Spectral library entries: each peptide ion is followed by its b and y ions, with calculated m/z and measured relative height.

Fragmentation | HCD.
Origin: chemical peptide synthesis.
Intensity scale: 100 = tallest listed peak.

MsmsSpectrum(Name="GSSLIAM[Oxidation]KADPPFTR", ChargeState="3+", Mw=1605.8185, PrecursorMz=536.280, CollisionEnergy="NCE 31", peak_list=[(145.061, 5, "b2"), (175.119, 3, "y1"), (232.093, 3, "b3"), (260.648, 4, "y4++"), (276.167, 1, "y2"), (309.174, 26, "y5++"), (345.177, 7, "b4"), (423.235, 3, "y3"), (458.261, 2, "b5"), (466.253, 6, "y8++"), (520.288, 21, "y4"), (539.771, 9, "y9++"), (575.290, 29, "y10++"), (617.341, 100, "y5"), (631.832, 22, "y11++"), (688.374, 4, "y12++"), (731.890, 3, "y13++"), (732.367, 8, "y6"), (803.405, 5, "y7"), (804.428, 2, "b8"), (931.500, 3, "y8"), (990.492, 3, "b10")])

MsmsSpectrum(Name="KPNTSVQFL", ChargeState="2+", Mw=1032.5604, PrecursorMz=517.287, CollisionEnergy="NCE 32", peak_list=[(132.102, 32, "y1"), (226.155, 3, "b2"), (264.642, 2, "b5++"), (279.170, 58, "y2"), (314.177, 3, "b6++"), (340.198, 2, "b3"), (378.206, 4, "b7++"), (407.229, 1, "y3"), (441.246, 4, "b4"), (451.740, 2, "b8++"), (528.278, 21, "b5"), (627.346, 65, "b6"), (755.405, 100, "b7"), (902.473, 19, "b8")])

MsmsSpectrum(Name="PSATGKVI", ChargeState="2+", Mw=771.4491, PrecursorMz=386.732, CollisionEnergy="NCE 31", peak_list=[(132.102, 60, "y1"), (185.092, 95, "b2"), (231.170, 51, "y2"), (256.129, 45, "b3"), (271.650, 25, "b6++"), (321.184, 49, "b7++"), (357.177, 50, "b4"), (359.265, 25, "y3"), (414.198, 23, "b5"), (416.287, 31, "y4"), (517.334, 37, "y5"), (542.293, 100, "b6"), (588.372, 33, "y6"), (641.362, 27, "b7"), (675.404, 93, "y7")])

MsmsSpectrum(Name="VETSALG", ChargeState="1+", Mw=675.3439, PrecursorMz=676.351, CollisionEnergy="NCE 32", peak_list=[(189.123, 29, "y2"), (229.118, 100, "b2"), (260.160, 7, "y3"), (330.166, 41, "b3"), (347.193, 3, "y4"), (417.198, 7, "b4"), (448.240, 8, "y5"), (488.235, 42, "b5"), (601.319, 8, "b6")])

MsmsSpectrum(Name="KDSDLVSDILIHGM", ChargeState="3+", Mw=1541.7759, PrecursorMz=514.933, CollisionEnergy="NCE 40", peak_list=[(150.058, 3, "y1"), (207.080, 2, "y2"), (229.115, 7, "y4++"), (244.129, 18, "b2"), (285.657, 1, "y5++"), (331.161, 8, "b3"), (342.199, 7, "y6++"), (344.139, 100, "y3"), (446.188, 31, "b4"), (457.223, 24, "y4"), (559.272, 64, "b5"), (570.307, 23, "y5"), (658.341, 14, "b6"), (683.391, 9, "y6"), (745.373, 2, "b7"), (798.418, 4, "y7"), (860.400, 16, "b8"), (885.450, 7, "y8"), (973.484, 2, "b9")])